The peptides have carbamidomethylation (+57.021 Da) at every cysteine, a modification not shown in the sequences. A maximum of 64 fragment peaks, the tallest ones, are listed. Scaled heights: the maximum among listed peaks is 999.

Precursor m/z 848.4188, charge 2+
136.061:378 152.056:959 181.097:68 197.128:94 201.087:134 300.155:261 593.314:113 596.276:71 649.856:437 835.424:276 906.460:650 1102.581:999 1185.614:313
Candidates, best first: {"EAVIT(+79.97)PVASATQSVSR": "good, 90%"}
Mods: phosphorylation on T5
Monoisotopic mass: 1694.8240 Da
Explained intensity: 69%
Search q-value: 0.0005
Precursor neutral mass: 1694.823 Da
Identified fragments: 835.42 y8, 906.46 y9, 1102.58 y11, 201.09 b2, 300.16 b3, 1185.61 y12-98, 593.31 y12-98^2, 649.86 y13-98^2, 197.13 internal PV

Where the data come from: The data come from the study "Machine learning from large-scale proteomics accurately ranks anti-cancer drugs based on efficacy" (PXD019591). Source organism: Homo sapiens. Sample conditions: material: cancer cell line. The proteins underwent trypsin digestion. Instrument of acquisition: Q Exactive Plus.